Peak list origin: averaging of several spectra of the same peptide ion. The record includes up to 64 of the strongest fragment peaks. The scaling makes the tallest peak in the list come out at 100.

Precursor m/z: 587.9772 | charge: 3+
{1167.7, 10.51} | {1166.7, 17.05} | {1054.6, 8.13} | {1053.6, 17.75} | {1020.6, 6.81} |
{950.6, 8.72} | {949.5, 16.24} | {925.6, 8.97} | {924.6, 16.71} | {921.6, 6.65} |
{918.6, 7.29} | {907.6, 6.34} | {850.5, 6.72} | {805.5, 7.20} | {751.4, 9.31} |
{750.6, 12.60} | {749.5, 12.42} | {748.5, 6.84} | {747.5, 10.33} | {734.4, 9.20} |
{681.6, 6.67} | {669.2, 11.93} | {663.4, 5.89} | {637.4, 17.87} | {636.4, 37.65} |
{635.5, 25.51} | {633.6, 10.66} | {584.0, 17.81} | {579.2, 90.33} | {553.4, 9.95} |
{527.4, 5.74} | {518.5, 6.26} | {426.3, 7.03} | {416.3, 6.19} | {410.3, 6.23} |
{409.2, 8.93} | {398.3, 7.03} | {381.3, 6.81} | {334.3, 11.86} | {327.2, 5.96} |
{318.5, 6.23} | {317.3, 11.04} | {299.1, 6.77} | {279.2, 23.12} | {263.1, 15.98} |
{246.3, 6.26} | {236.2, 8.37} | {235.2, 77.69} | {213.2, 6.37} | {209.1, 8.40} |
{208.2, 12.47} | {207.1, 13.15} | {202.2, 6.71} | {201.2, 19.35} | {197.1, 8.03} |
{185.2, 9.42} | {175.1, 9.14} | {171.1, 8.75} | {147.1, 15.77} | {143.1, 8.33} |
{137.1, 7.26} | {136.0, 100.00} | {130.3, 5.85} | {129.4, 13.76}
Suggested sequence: VYYAVLENEQHVAVK (secure, 99%)
Modifications: none | Formula: C81H124N20O24 | Calculated mass: 1760.9097 Da
Fragment assignments:
{1167.7, 10.51} = y10+i | {1166.7, 17.05} = y10 | {1054.6, 8.13} = y9+i | {1053.6, 17.75} = y9 | {1020.6, 6.81} = ? |
{950.6, 8.72} = ? | {949.5, 16.24} = ? | {925.6, 8.97} = y8+i | {924.6, 16.71} = y8 | {921.6, 6.65} = ? |
{918.6, 7.29} = ? | {907.6, 6.34} = y8-17 | {850.5, 6.72} = ? | {805.5, 7.20} = ? | {751.4, 9.31} = ? |
{750.6, 12.60} = ? | {749.5, 12.42} = ? | {748.5, 6.84} = ? | {747.5, 10.33} = ? | {734.4, 9.20} = ? |
{681.6, 6.67} = ? | {669.2, 11.93} = y12^2 | {663.4, 5.89} = y6-18 | {637.4, 17.87} = ? | {636.4, 37.65} = ? |
{635.5, 25.51} = ? | {633.6, 10.66} = y11^2 | {584.0, 17.81} = y10^2 | {579.2, 90.33} = ? | {553.4, 9.95} = y5 |
{527.4, 5.74} = y9^2 | {518.5, 6.26} = y9-18^2 | {426.3, 7.03} = b3 | {416.3, 6.19} = y4 | {410.3, 6.23} = ? |
{409.2, 8.93} = ? | {398.3, 7.03} = ? | {381.3, 6.81} = ? | {334.3, 11.86} = ? | {327.2, 5.96} = ? |
{318.5, 6.23} = ? | {317.3, 11.04} = y3 | {299.1, 6.77} = ? | {279.2, 23.12} = ? | {263.1, 15.98} = b2 |
{246.3, 6.26} = y2 | {236.2, 8.37} = ? | {235.2, 77.69} = a2 | {213.2, 6.37} = ? | {209.1, 8.40} = ? |
{208.2, 12.47} = ? | {207.1, 13.15} = ? | {202.2, 6.71} = ? | {201.2, 19.35} = ? | {197.1, 8.03} = ? |
{185.2, 9.42} = ? | {175.1, 9.14} = ? | {171.1, 8.75} = ? | {147.1, 15.77} = y1 | {143.1, 8.33} = ? |
{137.1, 7.26} = ? | {136.0, 100.00} = imm. Y | {130.3, 5.85} = ? | {129.4, 13.76} = ?

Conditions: Sample: Zea mays. Fragmentation | HCD. Fragments were measured at unit resolution, so match them within 0.5 m/z.